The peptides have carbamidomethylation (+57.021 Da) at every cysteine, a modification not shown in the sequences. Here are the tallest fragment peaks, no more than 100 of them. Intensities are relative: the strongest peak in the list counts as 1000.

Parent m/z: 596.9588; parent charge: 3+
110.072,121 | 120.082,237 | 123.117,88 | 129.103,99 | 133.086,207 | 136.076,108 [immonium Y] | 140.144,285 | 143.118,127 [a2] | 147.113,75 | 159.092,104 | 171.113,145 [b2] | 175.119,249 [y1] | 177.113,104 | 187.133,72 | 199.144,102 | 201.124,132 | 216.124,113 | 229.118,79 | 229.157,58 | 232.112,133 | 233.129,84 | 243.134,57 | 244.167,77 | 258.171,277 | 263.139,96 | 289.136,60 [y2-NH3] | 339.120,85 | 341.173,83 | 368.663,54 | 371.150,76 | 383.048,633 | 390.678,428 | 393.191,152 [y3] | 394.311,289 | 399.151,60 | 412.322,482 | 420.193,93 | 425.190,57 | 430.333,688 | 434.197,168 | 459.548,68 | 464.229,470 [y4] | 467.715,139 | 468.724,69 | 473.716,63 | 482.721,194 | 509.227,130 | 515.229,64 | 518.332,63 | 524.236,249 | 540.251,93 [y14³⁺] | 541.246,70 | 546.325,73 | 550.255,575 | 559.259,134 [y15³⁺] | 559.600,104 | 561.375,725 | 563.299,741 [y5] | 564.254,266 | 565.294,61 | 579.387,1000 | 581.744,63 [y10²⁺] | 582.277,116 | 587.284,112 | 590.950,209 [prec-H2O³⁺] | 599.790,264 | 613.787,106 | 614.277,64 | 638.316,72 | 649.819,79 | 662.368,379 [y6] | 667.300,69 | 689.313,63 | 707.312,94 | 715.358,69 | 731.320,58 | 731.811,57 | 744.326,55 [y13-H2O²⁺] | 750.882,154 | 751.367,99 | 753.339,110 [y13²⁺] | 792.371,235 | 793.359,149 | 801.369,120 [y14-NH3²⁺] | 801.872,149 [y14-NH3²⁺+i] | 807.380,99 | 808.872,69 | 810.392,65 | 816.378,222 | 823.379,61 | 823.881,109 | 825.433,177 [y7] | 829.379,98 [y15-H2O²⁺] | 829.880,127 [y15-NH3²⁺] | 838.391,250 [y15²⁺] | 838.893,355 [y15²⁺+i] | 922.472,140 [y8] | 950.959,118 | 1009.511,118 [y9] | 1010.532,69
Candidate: IGIELTDSPYVVASMR and a calcium ion in place of two protons (+37.947 Da), position not fixed by the fragments [0.90]
Source protein: Phosphoenolpyruvate carboxykinase, cytosolic [GTP] (PCK1, P35558) | Protein positions: 156-171 | Organism: Homo sapiens

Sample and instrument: Sample: Homo sapiens. Proteins were digested with trypsin. Spectra were acquired by HCD fragmentation; the instrument was Q Exactive.